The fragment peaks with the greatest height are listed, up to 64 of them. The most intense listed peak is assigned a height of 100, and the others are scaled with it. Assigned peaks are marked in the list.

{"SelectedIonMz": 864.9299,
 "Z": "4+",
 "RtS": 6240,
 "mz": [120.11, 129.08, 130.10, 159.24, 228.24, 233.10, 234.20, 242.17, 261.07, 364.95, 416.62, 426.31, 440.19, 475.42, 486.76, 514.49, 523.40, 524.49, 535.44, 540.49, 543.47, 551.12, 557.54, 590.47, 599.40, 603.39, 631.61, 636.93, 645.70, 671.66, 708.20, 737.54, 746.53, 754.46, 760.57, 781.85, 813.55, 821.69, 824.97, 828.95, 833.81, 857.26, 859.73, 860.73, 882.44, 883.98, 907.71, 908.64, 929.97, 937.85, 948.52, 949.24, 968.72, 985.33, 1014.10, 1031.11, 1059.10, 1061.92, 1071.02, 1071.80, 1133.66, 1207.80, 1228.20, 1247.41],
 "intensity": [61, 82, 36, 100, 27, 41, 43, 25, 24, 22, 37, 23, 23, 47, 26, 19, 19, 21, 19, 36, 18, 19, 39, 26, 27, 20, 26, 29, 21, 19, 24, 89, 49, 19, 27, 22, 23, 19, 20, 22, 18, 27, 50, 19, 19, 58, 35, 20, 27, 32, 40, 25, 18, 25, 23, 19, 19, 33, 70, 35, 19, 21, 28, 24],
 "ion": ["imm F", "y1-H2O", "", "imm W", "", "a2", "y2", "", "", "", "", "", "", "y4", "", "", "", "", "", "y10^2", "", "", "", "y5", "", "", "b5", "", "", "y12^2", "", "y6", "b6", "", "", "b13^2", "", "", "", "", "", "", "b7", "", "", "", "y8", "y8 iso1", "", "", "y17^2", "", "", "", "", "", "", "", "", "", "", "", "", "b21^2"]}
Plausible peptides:
- LFKIEDLQGSWDEIQKANFDN[+0.9840]GGLFDQLSK [0.35]
- LFKIEDLQGSWDEIQKAN[+0.9840]FDNGGLFDQLSK [0.25]
- LFKIEDLQGSWDEIQ[+0.9840]KANFDNGGLFDQLSK [0.05]
Precursor neutral mass: 3455.690 Da

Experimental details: Sample source (organism): Methylorubrum extorquens PA1. Sample conditions: strain: PA1; material: bacterial cells. Digest: trypsin. Acquired on Orbitrap Fusion with HCD. The fragment scans are low resolution (about ±0.5 m/z).